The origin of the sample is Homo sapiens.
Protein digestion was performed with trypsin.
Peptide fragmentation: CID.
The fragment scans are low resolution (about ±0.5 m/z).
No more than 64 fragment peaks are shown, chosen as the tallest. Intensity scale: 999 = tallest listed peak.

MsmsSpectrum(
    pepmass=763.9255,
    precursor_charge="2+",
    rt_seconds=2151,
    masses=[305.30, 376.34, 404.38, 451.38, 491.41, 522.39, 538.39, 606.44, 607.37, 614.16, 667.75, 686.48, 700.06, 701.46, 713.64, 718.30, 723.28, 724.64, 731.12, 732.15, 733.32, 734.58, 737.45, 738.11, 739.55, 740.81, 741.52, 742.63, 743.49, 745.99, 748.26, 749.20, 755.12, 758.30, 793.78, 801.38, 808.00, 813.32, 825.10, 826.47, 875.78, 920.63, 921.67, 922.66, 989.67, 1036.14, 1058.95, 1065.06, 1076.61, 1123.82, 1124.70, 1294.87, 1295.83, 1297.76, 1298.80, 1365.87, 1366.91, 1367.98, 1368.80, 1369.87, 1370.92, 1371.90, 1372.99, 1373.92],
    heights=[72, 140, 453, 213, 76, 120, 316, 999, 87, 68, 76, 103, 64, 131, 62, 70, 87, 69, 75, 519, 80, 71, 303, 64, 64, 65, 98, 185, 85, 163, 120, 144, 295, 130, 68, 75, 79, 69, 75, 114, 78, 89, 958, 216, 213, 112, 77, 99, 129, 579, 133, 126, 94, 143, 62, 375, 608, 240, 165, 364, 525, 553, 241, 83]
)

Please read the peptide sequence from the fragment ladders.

Converting the precursor at m/z 763.9255 (2+) to neutral mass gives 1525.836 Da.

The y series is read from the C-terminus and starts from water plus a proton (19.018):
y1 451.38: +432.36 = K(+304.21)
y2 538.39: +87.01 = S
y3 701.46: +163.07 = Y
y5 921.67: +220.21 = a gap consistent with G + Y
y7 1123.82: +202.15 = a gap consistent with A + M, or D + S, or T + T
What is left from the last y ion to MH+: 403.02 = V with the terminal +304.21

b ions read from the N-terminal end; the starting point is a proton (1.007):
b1 404.38: +403.37 = V with the terminal +304.21
b2 491.41: +87.03 = S
b3 606.44: +115.03 = D
b5 826.47: +220.03 = a gap consistent with G + Y
b6 989.67: +163.20 = Y
b7 1076.61: +86.94 = S
Delta mass, final b ion to full peptide (MH+ minus water): 432.22 = K(+304.21)

Together the steps give [TMTpro]-VSD{220.03}YSK[TMTpro], with each open stretch written as its mass.

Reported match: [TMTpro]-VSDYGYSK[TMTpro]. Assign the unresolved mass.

220.03: YG, 220.085 by calculation
Its calculated mass is 1525.827 Da, and the precursor gives 1525.836.

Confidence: 0.99
Fragment assignments: 376.34 a1; 404.38 b1; 451.38 y1; 491.41 b2; 538.39 y2; 606.44 b3; 607.37 b3 13C; 701.46 y3; 741.52 y4-NH3 or a4; 755.12 parent-H2O++; 826.47 b5; 921.67 y5; 922.66 y5 13C; 989.67 b6; 1076.61 b7; 1123.82 y7; 1124.70 y7 13C